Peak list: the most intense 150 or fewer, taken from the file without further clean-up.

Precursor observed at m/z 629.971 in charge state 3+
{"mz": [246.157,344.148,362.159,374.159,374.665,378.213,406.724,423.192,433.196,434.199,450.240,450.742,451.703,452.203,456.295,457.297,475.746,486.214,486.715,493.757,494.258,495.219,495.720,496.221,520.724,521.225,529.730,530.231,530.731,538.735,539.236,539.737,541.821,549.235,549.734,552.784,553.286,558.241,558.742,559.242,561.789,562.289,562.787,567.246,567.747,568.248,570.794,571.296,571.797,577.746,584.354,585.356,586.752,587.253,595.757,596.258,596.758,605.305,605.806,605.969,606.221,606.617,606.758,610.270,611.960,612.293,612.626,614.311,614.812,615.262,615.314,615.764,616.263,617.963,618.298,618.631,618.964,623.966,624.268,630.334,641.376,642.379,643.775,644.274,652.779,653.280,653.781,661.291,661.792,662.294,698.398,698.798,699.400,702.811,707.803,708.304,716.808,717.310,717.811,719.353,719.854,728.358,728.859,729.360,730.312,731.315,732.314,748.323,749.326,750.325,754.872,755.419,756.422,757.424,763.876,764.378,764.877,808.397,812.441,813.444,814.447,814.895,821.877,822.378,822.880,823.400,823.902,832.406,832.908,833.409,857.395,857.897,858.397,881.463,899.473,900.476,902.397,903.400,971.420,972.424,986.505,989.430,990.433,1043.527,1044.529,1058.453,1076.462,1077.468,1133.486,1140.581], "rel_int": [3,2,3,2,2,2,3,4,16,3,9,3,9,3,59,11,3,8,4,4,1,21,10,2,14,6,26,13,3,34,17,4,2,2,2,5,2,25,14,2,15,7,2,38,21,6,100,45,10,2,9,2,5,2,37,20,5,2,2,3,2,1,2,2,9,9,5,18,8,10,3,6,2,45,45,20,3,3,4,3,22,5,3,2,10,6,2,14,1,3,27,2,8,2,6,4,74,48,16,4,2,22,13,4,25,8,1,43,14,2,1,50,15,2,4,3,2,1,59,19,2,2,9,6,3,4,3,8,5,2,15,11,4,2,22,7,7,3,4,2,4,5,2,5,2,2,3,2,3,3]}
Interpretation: SHHAPMSPGSSGGGGQPLAR
How sure: 99%
Mods: none
Explained intensity: 88%
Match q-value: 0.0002
From protein: AT-rich interactive domain-containing protein 1A (Arid1a, A2BH40)
Residues: 359-378
Precursor neutral mass: 1886.891 Da
Stretches of unproven order: S1-H2, P5-M6, P17-L18
Peaks accounted for:
ion	m/z
y13²⁺	570.794
b16²⁺	716.808
y9	812.441
y4	456.295
y8	755.419
b16²⁺ 13C	717.310
y13²⁺ 13C	571.296
b7	748.323
b12²⁺	567.246
b13²⁺	595.757
b11²⁺	538.735
y7	698.398
b11-H2O²⁺	529.730
b7-H2O	730.312
b12-H2O²⁺	558.241
y6	641.376
y10	899.473
y16²⁺	728.358
b12²⁺ 13C	567.747
b10²⁺	495.219
b13²⁺ 13C	596.258
y9 13C	813.444
y14²⁺	614.311
b11²⁺ 13C	539.236
b16²⁺ 13C2	717.811
b4	433.196
b19²⁺	857.395
y8 13C	756.422
y13-H2O²⁺	561.789
b7 13C	749.326
b6	661.291
b12-H2O²⁺ 13C	558.742
y16²⁺ 13C	728.859
b11-H2O²⁺ 13C	530.231
y4 13C	457.297
b19²⁺ 13C	857.897
b15²⁺	652.779
y13²⁺ 13C2	571.797
b10²⁺ 13C	495.720
b14-H2O²⁺	615.262
b18²⁺	821.877
y5	584.354
b9²⁺	451.703
y10²⁺	450.240
y14²⁺ 13C	614.812
y18²⁺	832.406
b10-H2O²⁺	486.214
b7-H2O 13C	731.315
y7 13C	699.400
b9	902.397
y13-H2O²⁺ 13C	562.289
y10 13C	900.476
b18²⁺ 13C	822.378
b14-H2O²⁺ 13C	615.764
b15²⁺ 13C	653.280
b16-H2O²⁺	707.803
b12²⁺ 13C2	568.248
b13-H2O²⁺	586.752
b10	989.430
y6 13C	642.379
y18²⁺ 13C	832.908
b13²⁺ 13C2	596.758
y12	1043.527
y16²⁺ 13C2	729.360
b10-H2O²⁺ 13C	486.715
b16-H2O²⁺ 13C	708.304
y17²⁺	763.876
b19²⁺ 13C2	858.397
b14²⁺	624.268
b11²⁺ 13C2	539.737
y11	986.505
b10-H2O	971.420
y18-H2O²⁺	823.400
y16-H2O²⁺	719.353
b8²⁺	423.192
y11²⁺	493.757
y9²⁺	406.724
b6 13C	662.294
b11-H2O²⁺ 13C2	530.731
b4 13C	434.199
b18²⁺ 13C2	822.880
y10²⁺ 13C	450.742
y17²⁺ 13C	764.378
y18-H2O²⁺ 13C	823.902
b9²⁺ 13C	452.203
b3	362.159
b11	1076.462
y13	1140.581
b15-H2O²⁺	643.775
y2	246.157
b9 13C	903.400
precursor-H2O³⁺	623.966
b12	1133.486
y14²⁺ 13C2	615.314
b7 13C2	750.325
y14-H2O²⁺	605.305
b12-H2O²⁺ 13C2	559.242
y9 13C2	814.447
y16-H2O²⁺ 13C	719.854
b3-H2O	344.148
b10 13C	990.433
y8 13C2	757.424
b10²⁺ 13C2	496.221
y5 13C	585.356
y8²⁺	378.213
y18²⁺ 13C2	833.409
b7²⁺	374.665
y10-H2O	881.463
b13-H2O²⁺ 13C	587.253
y12 13C	1044.529
y13-H2O²⁺ 13C2	562.787
b11 13C	1077.468
y17²⁺ 13C2	764.877
b10-H2O 13C	972.424
y14-H2O²⁺ 13C	605.806
b11-H2O	1058.453
b14-H2O²⁺ 13C2	616.263
b15-H2O²⁺ 13C	644.274
b15²⁺ 13C2	653.781
y17-H2O²⁺	754.872
y11²⁺ 13C	494.258
b7-H2O 13C2	732.314

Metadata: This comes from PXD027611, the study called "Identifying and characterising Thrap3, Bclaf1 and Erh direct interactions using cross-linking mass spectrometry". The sample was prepared from Mus musculus. The sample: strain: mouse embryonic stem cells; material: nuclear extract; treatment: DSSO cross-linking; extract: anti-ARID1A immunoprecipitation, high-pH reversed-phase fractionated. Cleaved with trypsin. Fragment spectra were generated by CID and measured on Orbitrap Fusion Lumos.